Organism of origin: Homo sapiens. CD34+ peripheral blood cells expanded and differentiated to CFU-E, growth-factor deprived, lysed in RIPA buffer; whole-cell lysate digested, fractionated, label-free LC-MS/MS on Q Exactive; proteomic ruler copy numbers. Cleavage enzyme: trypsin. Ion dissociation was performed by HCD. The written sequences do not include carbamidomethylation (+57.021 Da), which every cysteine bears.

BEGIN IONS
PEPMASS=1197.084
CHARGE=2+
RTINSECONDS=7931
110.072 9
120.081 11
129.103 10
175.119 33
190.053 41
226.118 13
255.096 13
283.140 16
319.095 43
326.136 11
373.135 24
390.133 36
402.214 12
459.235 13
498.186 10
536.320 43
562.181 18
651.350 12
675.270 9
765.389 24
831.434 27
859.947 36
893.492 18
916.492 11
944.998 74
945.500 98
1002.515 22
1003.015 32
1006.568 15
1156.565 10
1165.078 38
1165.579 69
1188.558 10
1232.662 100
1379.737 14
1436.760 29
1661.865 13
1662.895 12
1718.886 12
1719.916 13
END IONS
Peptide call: [Carbamyl]-M[Oxidation]EANGLGPQGFPELKNDTFLR
Probability: 99%
PTMs: carbamylation on the N-terminus and oxidation on M1; Monoisotopic mass: 2392.1481 Da; Taxon: Homo sapiens; Residues whose order the peaks leave open: M1-N4, P8-Q9, P12-E13, T18-L20
Identified fragments: 175.119 (y1), 536.320 (y4), 651.350 (y5), 765.389 (y6), 893.492 (y7), 1006.568 (y8), 1232.662 (y10), 1379.737 (y11), 1436.760 (y12), 1661.865 (y14), 831.434 (y14(2+)), 1718.886 (y15), 859.947 (y15(2+)), 916.492 (y16(2+)), 944.998 (y17(2+)), 675.270 (b6), 1165.078 (p-CH4SO(2+)), 1188.558 (p-NH3(2+)), 226.118 (internal PQ), 283.140 (internal GPQ), 120.081 (F immonium), 945.500 (y17(2+)+i), 1165.579 (p-CH4SO(2+)+i)